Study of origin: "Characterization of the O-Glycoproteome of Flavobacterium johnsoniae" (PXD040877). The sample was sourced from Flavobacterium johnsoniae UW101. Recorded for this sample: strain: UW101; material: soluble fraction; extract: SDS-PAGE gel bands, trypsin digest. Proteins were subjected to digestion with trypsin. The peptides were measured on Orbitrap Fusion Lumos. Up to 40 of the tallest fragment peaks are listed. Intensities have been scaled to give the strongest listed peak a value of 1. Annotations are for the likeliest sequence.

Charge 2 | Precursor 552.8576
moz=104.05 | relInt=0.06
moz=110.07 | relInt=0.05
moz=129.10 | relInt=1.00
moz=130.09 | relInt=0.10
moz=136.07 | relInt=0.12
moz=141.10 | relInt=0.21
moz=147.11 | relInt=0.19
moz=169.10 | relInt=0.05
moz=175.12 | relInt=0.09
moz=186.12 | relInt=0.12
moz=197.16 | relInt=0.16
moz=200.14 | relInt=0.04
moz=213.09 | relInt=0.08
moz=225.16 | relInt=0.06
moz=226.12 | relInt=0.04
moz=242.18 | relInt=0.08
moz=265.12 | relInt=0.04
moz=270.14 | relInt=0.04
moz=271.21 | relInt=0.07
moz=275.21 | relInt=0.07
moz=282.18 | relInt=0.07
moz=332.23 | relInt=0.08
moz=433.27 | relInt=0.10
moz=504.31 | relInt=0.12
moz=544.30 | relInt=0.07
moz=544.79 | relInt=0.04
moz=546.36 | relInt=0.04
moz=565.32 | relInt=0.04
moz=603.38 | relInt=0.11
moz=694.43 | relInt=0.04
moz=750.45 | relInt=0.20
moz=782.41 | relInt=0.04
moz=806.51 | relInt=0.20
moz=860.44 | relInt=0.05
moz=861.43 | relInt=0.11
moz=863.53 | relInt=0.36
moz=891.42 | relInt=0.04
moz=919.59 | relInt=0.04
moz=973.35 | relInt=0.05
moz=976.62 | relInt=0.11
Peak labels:
147.11	y1+ +K
332.23	y2+ +K[Carbamidomethyl]
433.27	y3+ +T
504.31	y4+ +A
603.38	y5+ +V
750.45	y6+ +F
863.53	y7+ +L
976.62	y8+ +I
242.18	b2+ +KI
129.10	y1-H2O+
130.09	y1-NH3+
225.16	b2-NH3+
Ranking:
  KILFVATK[Carbamidomethyl]K: 75%
Observed mass: 1103.701 Da